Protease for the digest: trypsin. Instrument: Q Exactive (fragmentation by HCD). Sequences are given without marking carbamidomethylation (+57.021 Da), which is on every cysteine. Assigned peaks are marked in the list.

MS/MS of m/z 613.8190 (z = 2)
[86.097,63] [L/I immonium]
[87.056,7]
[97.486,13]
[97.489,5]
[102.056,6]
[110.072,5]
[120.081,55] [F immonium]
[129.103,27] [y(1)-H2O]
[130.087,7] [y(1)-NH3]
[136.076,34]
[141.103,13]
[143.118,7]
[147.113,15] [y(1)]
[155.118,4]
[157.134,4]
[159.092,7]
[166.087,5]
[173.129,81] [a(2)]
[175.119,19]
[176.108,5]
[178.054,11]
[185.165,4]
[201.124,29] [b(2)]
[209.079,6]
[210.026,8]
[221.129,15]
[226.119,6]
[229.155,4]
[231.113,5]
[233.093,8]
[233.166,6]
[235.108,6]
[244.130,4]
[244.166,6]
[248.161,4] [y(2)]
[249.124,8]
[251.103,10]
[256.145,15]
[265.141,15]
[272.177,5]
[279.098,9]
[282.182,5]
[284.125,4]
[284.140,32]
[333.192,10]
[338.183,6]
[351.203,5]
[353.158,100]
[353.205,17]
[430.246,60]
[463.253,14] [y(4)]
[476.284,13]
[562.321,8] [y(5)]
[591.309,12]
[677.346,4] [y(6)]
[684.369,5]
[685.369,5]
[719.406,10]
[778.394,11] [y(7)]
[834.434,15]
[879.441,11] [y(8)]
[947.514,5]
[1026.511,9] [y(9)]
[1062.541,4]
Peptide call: SIFTTDVSQTK
Posterior probability: 99%
Alternatives: nothing close
Chemical formula: C53H87N13O20
Theoretical neutral mass: 1225.6190 Da
Mass error: +3.6 ppm
Explained intensity: 36%
Backbone bonds with an ion: 8 of 10
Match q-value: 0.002
Observed mass: 1225.623 Da
Order taken from the database: S1-I2, S8-Q9